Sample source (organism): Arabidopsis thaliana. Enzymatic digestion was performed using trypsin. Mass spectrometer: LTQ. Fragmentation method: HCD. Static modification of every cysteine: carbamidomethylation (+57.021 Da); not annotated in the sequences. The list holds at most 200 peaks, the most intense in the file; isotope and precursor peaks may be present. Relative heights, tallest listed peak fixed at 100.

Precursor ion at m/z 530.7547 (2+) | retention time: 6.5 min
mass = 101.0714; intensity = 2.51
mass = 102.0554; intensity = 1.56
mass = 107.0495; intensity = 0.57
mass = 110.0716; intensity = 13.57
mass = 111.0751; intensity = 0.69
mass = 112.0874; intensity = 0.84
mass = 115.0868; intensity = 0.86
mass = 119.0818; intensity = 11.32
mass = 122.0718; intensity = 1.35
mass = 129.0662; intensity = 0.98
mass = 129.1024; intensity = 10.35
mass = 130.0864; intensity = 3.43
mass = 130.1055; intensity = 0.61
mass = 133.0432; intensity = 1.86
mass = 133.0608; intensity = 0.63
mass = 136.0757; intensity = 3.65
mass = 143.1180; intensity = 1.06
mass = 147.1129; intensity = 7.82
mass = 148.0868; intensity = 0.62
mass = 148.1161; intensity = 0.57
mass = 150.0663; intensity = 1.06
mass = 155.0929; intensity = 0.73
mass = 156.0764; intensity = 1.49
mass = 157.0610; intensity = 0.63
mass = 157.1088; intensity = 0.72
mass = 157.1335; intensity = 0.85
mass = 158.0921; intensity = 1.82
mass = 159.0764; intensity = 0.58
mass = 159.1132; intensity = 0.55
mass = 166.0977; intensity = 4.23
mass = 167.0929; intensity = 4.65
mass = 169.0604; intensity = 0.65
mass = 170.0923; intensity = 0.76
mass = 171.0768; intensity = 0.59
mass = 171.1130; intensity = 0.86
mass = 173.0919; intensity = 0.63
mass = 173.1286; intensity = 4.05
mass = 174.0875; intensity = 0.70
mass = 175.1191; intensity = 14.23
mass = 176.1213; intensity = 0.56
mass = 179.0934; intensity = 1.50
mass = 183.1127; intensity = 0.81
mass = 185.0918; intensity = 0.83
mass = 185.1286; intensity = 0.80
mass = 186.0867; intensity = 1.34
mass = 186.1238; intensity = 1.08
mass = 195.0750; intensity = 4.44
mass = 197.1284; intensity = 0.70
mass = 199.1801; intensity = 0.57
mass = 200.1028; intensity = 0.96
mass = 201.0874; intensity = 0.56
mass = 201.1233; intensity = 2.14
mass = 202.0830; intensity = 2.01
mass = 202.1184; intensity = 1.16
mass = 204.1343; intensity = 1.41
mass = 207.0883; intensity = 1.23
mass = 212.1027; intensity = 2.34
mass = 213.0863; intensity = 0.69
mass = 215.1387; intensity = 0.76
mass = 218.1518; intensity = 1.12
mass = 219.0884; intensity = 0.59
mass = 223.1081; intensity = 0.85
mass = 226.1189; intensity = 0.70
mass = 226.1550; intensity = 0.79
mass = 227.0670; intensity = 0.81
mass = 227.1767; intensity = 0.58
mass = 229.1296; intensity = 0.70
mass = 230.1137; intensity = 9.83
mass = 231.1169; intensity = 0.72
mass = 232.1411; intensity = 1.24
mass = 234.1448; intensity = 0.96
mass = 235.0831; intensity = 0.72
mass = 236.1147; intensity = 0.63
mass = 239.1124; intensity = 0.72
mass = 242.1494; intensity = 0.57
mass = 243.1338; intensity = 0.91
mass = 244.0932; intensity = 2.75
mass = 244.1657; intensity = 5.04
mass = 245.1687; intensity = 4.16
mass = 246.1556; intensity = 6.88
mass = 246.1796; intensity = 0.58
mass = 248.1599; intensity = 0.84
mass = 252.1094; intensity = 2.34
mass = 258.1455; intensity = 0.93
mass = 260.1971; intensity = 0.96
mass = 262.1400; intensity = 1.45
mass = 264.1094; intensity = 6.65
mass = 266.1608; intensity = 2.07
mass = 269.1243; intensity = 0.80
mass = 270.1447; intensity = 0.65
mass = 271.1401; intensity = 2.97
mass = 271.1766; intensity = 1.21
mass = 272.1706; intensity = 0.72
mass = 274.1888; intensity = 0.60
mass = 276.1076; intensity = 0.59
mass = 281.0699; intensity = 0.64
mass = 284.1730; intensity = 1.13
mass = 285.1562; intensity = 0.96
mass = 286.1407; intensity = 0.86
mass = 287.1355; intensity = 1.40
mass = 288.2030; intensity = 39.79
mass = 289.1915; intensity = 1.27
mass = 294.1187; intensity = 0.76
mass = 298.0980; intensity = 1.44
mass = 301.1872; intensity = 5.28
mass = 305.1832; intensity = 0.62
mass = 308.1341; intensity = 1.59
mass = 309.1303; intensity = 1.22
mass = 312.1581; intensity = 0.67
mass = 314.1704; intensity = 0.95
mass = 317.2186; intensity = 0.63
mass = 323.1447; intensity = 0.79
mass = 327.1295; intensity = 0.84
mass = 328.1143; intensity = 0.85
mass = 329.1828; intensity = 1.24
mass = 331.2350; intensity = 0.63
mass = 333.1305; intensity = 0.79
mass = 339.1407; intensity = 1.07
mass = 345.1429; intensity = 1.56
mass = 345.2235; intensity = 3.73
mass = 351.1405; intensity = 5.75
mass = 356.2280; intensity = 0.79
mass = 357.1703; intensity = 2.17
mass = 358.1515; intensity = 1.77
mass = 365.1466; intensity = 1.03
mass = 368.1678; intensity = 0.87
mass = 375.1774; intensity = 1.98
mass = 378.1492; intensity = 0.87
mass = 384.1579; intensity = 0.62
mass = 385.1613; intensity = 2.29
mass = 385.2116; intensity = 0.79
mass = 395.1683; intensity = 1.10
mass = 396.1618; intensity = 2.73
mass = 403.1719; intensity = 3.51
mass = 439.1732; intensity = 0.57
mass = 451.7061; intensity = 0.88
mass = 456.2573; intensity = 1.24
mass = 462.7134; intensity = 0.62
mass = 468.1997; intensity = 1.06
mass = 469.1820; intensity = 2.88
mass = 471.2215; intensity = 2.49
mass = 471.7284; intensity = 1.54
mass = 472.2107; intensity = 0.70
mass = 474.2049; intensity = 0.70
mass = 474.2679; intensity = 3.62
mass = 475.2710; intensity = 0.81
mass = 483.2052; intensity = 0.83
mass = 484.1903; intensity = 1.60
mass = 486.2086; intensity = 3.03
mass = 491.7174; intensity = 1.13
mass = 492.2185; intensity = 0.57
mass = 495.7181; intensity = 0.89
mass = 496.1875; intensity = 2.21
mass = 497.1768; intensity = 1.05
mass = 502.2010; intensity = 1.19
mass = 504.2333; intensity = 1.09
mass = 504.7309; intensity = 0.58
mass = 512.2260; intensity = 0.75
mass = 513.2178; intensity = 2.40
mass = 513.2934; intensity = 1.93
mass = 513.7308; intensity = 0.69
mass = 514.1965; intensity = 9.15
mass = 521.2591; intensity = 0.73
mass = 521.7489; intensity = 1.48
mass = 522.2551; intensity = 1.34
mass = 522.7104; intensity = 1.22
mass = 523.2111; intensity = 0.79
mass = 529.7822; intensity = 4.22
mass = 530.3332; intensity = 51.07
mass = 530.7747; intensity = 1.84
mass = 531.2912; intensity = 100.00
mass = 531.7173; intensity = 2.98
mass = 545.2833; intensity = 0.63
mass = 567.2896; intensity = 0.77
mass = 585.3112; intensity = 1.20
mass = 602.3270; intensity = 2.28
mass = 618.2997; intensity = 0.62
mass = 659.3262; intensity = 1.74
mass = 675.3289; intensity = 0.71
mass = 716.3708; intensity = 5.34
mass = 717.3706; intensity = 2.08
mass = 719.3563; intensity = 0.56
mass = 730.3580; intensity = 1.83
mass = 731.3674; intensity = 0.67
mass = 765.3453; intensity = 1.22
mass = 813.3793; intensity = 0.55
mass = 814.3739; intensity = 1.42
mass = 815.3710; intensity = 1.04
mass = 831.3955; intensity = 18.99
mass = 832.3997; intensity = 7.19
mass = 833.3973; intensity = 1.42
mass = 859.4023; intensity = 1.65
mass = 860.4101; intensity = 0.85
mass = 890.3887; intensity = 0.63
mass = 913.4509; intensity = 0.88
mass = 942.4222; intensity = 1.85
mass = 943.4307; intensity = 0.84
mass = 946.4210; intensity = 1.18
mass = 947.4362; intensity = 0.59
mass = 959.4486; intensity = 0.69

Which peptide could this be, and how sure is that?
1. TQDNQEVAR	very strong, 99%

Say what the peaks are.
101.07 [imm. Q]; 102.06 [imm. E]; 112.09 [imm. R-NH3]; 157.11 [y1-H2O]; 158.09 [y1-NH3]; 175.12 [y1]; 176.12 [y1 M+1]; 202.12 [a2]; 212.10 [b2-H2O]; 213.09 [b2-NH3]; 229.13 [y2-NH3]; 230.11 [b2]; 231.12 [b2 M+1]; 246.16 [y2]; 327.13 [b3-H2O]; 328.11 [b3-NH3]; 345.14 [b3]; 345.22 [y3]; 456.26 [y4-H2O]; 471.22 [y8-H2O^2]; 474.27 [y4]; 475.27 [y4 M+1]; 521.75 [precursor-H2O^2]; 522.26 [precursor-H2O^2 M+1]; 602.33 [y5]; 716.37 [y6]; 717.37 [y6 M+1]; 813.38 [y7-H2O]; 814.37 [y7-NH3]; 815.37 [y7-NH3 M+1]; 831.40 [y7]; 832.40 [y7 M+1]; 833.40 [y7 M+2]; 942.42 [y8-NH3]; 943.43 [y8-NH3 M+1]; 959.45 [y8]